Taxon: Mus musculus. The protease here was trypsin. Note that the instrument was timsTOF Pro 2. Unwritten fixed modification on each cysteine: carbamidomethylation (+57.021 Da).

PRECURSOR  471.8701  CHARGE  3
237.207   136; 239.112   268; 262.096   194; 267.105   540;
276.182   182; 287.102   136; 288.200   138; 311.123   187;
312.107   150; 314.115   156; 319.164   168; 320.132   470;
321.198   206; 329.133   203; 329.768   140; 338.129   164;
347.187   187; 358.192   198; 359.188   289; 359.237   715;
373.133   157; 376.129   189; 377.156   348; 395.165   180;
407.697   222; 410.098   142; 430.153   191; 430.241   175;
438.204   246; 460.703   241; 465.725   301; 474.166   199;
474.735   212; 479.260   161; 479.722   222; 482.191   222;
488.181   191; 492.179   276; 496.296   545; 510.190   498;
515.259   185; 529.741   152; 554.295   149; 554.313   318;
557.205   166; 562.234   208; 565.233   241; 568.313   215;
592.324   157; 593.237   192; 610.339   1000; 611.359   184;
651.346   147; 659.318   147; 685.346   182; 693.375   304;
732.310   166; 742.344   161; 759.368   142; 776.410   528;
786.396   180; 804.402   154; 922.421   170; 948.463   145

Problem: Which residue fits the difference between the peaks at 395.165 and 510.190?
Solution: The two peaks differ by 115.025; this matches aspartate (D), residue mass 115.027.

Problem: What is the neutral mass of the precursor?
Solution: Applying (m/z − 1.00728) × 3 yields 1412.588 Da.

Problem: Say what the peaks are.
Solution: [(288.20, "y2"), (359.24, "y3"), (496.30, "y4"), (610.34, "y6"), (267.11, "b2"), (395.17, "b4"), (510.19, "b5"), (479.26, "y4-NH3"), (693.38, "y7-CH4SO"), (320.13, "b3-H2O"), (377.16, "b4-H2O"), (492.18, "b5-H2O"), (239.11, "a2"), (373.13, "internal EAGD")]

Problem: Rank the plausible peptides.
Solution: HEAGDM(ox)M(ox)GGHAIR [very high, 99%]

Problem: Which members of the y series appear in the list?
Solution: y2, y3, y4 and y6.

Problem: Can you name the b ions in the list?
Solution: b2, b4 and b5.